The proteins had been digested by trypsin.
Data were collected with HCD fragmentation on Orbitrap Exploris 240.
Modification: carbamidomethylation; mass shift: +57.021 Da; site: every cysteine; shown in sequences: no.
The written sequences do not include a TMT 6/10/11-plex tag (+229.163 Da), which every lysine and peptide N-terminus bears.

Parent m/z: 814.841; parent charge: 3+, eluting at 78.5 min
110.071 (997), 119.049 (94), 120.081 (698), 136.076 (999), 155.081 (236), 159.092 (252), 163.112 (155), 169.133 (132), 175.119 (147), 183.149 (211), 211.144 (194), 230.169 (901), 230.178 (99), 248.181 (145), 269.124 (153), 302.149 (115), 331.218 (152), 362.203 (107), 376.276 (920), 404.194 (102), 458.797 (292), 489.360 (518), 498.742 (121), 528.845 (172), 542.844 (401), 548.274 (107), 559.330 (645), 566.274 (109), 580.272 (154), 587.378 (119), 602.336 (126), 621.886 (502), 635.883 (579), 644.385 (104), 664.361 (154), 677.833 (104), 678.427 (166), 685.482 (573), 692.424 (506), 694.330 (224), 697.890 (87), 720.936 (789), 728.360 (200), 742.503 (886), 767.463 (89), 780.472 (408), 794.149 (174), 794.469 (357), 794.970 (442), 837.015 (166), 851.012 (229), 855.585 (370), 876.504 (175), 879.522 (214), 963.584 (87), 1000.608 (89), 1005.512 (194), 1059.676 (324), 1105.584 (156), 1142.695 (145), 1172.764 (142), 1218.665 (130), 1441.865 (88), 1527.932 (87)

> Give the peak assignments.
y1 = 376.276, intact tag = 230.169, y5 = 742.503, b9++ = 720.936, Imm-F = 120.081, b3 = 559.330, b7++ = 635.883, y4 = 685.482, y2 = 489.360, b8++ = 692.424, b10++ 13C = 794.970, b6++ = 542.844, y6 = 855.585, b10++ = 794.469, y8 = 1059.676, b4++ = 458.797, Imm-W = 159.092, int GP = 155.081, b11++ = 851.012, b12++ = 879.522, b1 = 331.218, y9 = 1172.764

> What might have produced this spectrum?
TIDKPAWLGFLGPVIK
Reliability: 99%

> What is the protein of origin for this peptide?
Ceruloplasmin (Cp, Q61147), residues 83 to 98.